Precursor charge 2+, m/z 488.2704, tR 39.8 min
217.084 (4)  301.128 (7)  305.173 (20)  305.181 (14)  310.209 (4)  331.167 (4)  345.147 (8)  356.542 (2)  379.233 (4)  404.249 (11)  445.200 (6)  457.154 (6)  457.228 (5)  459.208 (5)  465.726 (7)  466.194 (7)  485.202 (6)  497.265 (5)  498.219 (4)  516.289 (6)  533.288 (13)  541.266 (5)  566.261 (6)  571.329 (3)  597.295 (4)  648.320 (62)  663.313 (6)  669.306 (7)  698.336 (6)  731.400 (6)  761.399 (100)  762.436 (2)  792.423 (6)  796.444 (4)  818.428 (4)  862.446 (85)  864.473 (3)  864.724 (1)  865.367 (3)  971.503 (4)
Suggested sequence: ITIDEVTGK - near certain
Elemental formula: C42H74N10O16 | Calculated monoisotopic mass: 974.5284 Da | Precursor mass error: -2.2 ppm | Protein: Phospholipid/cholesterol/gamma-HCH transport system substrate-binding protein (SAMN05444388_10254, A0A1M5IDS1) | Residues: 68-76 | Organism: Flavobacterium johnsoniae | Residues the ladder does not order: T7-K9
Peak labels:
305.18 → y3
310.21 → b3-18
404.25 → y4
457.23 → internal IDEV
459.21 → internal TIDE
533.29 → y5
648.32 → y6
761.40 → y7
862.45 → y8

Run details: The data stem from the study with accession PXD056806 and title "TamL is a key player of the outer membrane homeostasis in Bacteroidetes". The sample under study is from Flavobacterium johnsoniae. The peptides result from digestion with trypsin. The spectra were recorded on timsTOF Pro.